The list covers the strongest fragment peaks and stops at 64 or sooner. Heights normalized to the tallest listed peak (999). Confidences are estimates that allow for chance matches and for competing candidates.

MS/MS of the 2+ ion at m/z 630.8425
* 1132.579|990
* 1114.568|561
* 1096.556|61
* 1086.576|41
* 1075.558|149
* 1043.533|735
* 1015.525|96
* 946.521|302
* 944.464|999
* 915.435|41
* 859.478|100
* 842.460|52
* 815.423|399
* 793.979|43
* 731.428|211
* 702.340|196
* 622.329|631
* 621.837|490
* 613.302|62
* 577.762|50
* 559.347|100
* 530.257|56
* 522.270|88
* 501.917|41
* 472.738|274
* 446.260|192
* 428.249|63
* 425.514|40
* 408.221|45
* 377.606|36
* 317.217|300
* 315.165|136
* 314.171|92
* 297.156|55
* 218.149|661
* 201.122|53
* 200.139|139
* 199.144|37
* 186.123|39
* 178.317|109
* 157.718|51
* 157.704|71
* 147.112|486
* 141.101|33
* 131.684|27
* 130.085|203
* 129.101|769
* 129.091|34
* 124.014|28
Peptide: KGESQTAIEVAK
Confidence: 99%
Modified residues: none
Molecular formula: C53H93N15O20
Error: -1.3 ppm
Share of listed intensity explained: 92%
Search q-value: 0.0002
Residues whose order the peaks leave open: T6-A7
Fragment annotation: b9 at 944.464, y11 at 1132.579, y1-18 at 129.101, b10 at 1043.533, y2 at 218.149, prec-17^2+ at 622.329, b11 at 1114.568, prec-18^2+ at 621.837, y1 at 147.112, b8 at 815.423, y9 at 946.521, y3 at 317.217, b9^2+ at 472.738, y7 at 731.428, y1-17 at 130.085, b7 at 702.340, y4 at 446.260, y10 at 1075.558, y2-18 at 200.139, b3 at 315.165, y8 at 859.478, y5 at 559.347, int(AIE) at 314.171, b10^2+ at 522.270, y4-18 at 428.249, b11-18 at 1096.556, b5 at 530.257, b3-18 at 297.156, y2-17 at 201.122, y8-17 at 842.460, a11 at 1086.576, b2 at 186.123

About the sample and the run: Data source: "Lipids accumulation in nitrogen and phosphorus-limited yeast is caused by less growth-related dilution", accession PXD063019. The study covers Yarrowia lipolytica and Rhodotorula toruloides. Conditions of this sample: strain: IFO0880; material: cells; method: label-free data-dependent acquisition, Orbitrap Fusion Lumos. Protease for the digest: trypsin. The fragmentation method was HCD.